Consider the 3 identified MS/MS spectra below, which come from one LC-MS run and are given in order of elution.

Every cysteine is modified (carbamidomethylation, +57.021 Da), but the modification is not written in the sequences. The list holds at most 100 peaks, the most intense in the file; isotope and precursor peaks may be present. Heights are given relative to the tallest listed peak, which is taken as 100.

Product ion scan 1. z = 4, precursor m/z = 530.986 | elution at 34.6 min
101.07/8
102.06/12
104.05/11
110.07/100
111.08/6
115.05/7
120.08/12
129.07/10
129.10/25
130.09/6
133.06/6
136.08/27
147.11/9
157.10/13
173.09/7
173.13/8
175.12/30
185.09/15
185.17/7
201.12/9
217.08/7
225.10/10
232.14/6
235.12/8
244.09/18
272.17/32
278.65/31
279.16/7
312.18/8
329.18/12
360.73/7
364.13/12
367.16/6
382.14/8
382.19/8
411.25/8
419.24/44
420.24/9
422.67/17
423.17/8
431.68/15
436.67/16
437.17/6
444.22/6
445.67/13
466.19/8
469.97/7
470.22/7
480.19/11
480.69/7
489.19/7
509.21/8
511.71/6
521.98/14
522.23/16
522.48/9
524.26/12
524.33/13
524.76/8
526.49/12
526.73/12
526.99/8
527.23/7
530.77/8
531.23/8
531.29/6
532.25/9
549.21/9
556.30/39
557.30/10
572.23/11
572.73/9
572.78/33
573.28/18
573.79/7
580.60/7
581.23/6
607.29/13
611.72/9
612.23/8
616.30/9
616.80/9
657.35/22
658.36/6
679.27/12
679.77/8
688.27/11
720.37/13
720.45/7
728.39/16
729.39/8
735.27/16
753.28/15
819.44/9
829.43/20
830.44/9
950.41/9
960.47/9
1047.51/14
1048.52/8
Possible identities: {"EN(+0.98)HGQADHSPSMTATHFPR": "probable", "ENHGQ(+0.98)ADHSPSMTATHFPR": "outside chance"}
Calculated monoisotopic mass: 2119.9130 Da
Matched intensity: 67%
Order not shown by the fragments: E1-N2, G4-D7
Interpreted peaks (top candidate): Imm-Q at 101.07; a1 at 102.06; Imm-M at 104.05; Imm-H at 110.07; Imm-H iso1 at 111.08; Imm-F at 120.08; internal SP-CO at 157.10; internal TA at 173.09; y1 at 175.12; internal SP at 185.09; a2 at 217.08; internal HS at 225.10; y2 at 272.17; y4++ at 278.65; y4++ iso1 at 279.16; y5++ at 329.18; b3-H2O at 364.13; b3 at 382.14; y10+++ at 382.19; y3 at 419.24; y3 iso1 at 420.24; b8-H2O++ at 436.67; b8-H2O++ iso1 at 437.17; b8++ at 445.67; y17++++ at 469.97; y17++++ iso1 at 470.22; b9-H2O++ at 480.19; b9-H2O++ iso1 at 480.69; b9++ at 489.19; y9++ at 524.26; y9++ iso1 at 524.76; precursor-H2O++++ at 526.49; precursor-NH3++++ at 526.73; precursor-NH3++++ iso1 at 526.99; precursor-NH3++++ iso2 at 527.23; b5-H2O at 549.21; y4 at 556.30; y4 iso1 at 557.30; b11-H2O++ at 572.23; b11-H2O++ iso1 at 572.73; y10++ at 572.78; y10++ iso1 at 573.28; y10++ iso2 at 573.79; y16+++ at 580.60; b11++ at 581.23; y11++ at 616.30; y11++ iso1 at 616.80; y5 at 657.35; b13-H2O++ at 688.27; y6 at 728.39; y6 iso1 at 729.39; b7-H2O at 735.27; b7 at 753.28; y7 at 829.43; y7 iso1 at 830.44; y8 at 960.47; y9 at 1047.51; y9 iso1 at 1048.52

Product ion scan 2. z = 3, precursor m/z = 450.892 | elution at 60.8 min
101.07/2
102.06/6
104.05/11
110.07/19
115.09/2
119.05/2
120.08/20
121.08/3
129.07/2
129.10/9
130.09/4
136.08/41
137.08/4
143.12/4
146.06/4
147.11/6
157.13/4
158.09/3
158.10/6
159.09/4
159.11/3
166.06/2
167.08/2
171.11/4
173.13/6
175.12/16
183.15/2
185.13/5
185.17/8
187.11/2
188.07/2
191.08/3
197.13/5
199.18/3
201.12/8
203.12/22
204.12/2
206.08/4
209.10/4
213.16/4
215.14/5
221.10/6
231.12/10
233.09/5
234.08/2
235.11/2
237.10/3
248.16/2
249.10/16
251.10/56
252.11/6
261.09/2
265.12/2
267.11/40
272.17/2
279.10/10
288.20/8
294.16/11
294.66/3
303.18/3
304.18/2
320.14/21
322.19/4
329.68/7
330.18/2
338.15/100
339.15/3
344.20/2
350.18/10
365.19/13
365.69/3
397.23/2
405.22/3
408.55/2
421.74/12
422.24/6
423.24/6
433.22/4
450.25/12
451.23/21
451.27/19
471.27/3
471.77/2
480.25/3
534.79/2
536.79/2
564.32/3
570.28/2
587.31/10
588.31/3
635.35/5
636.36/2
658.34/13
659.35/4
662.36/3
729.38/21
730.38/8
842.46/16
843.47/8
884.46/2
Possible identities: {"DYMVLAAHFQR": "secure"}
Calculated monoisotopic mass: 1349.6550 Da
Matched intensity: 43%
Taxon: Homo sapiens
Order not shown by the fragments: D1-Y2, H8-F9
Interpreted peaks: Imm-Q at 101.07; Imm-M at 104.05; Imm-H at 110.07; Imm-F at 120.08; Imm-F iso1 at 121.08; Imm-Y at 136.08; Imm-Y iso1 at 137.08; y1-NH3 at 158.09; y1 at 175.12; a2 at 251.10; a2 iso1 at 252.11; b2-H2O at 261.09; b2 at 279.10; y4++ at 294.16; y4++ iso1 at 294.66; y2 at 303.18; y5++ at 329.68; y5++ iso1 at 330.18; internal MVL at 344.20; y6++ at 365.19; y6++ iso1 at 365.69; y7++ at 421.74; y7++ iso1 at 422.24; y3-NH3 at 433.22; y8++ at 471.27; y8++ iso1 at 471.77; y9++ at 536.79; y4-NH3 at 570.28; y4 at 587.31; y4 iso1 at 588.31; y5 at 658.34; y5 iso1 at 659.35; y6 at 729.38; y6 iso1 at 730.38; y7 at 842.46; y7 iso1 at 843.47

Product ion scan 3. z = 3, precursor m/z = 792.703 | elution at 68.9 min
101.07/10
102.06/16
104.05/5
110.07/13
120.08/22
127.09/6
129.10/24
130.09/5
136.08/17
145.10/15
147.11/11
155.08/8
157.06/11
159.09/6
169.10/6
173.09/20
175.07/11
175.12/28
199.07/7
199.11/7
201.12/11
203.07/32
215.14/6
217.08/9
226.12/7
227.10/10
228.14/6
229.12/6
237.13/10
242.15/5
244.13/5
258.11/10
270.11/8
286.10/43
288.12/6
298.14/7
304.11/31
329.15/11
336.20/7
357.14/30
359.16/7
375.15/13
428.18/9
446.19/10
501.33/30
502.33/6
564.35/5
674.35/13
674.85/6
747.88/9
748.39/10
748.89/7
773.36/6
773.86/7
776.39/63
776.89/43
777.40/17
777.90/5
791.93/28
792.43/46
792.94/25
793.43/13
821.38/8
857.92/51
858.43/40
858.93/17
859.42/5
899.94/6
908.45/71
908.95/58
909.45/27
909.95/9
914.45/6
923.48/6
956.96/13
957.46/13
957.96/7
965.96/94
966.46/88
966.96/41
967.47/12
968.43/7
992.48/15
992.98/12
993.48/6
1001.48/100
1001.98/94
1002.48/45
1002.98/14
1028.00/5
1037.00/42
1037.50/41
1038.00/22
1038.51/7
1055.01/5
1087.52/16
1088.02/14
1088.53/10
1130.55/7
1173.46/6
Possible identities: {"SDTAADTYGFSLSSVEEDGIRR": "secure"}
Calculated monoisotopic mass: 2375.0877 Da
Matched intensity: 82%
Taxon: Homo sapiens
Order not shown by the fragments: S1-D2, S11-D18, G19-R21
Interpreted peaks: Imm-E at 102.06; Imm-F at 120.08; Imm-Y at 136.08; internal TA-CO at 145.10; internal TA-H2O at 155.08; internal TA at 173.09; a2 at 175.07; y1 at 175.12; internal DT-H2O at 199.07; internal SL at 201.12; b2 at 203.07; internal DT at 217.08; internal TAA-H2O at 226.12; internal VE at 229.12; internal TAA at 244.13; internal AAD at 258.11; internal DTA-H2O at 270.11; b3-H2O at 286.10; internal DTA at 288.12; b3 at 304.11; b4-H2O at 357.14; internal DTAA at 359.16; b4 at 375.15; b5-H2O at 428.18; b5 at 446.19; y4 at 501.33; y4 iso1 at 502.33; y12++ at 674.35; y12++ iso1 at 674.85; y13++ at 747.88; y13++ iso1 at 748.39; y13++ iso2 at 748.89; y14++ at 776.39; y14++ iso1 at 776.89; y14++ iso2 at 777.40; y14++ iso3 at 777.90; y15++ at 857.92; y15++ iso1 at 858.43; y15++ iso2 at 858.93; y15++ iso3 at 859.42; y16++ at 908.45; y16++ iso1 at 908.95; y16++ iso2 at 909.45; y16++ iso3 at 909.95; y17-H2O++ at 956.96; y17-H2O++ iso1 at 957.46; y17-H2O++ iso2 at 957.96; y17++ at 965.96; y17++ iso1 at 966.46; y17++ iso2 at 966.96; y17++ iso3 at 967.47; y18-H2O++ at 992.48; y18-H2O++ iso1 at 992.98; y18-H2O++ iso2 at 993.48; y18++ at 1001.48; y18++ iso1 at 1001.98; y18++ iso2 at 1002.48; y18++ iso3 at 1002.98; y19-H2O++ at 1028.00; y19++ at 1037.00; y19++ iso1 at 1037.50; y19++ iso2 at 1038.00; y19++ iso3 at 1038.51; y20++ at 1087.52; y20++ iso1 at 1088.02; y20++ iso2 at 1088.53; y10-NH3 at 1130.55

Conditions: Sample species: Homo sapiens. Conditions of this sample: material: bladder tissue; method: LC-MS/MS, Q Exactive HF. The proteins had been digested by trypsin. Ion dissociation was performed by HCD.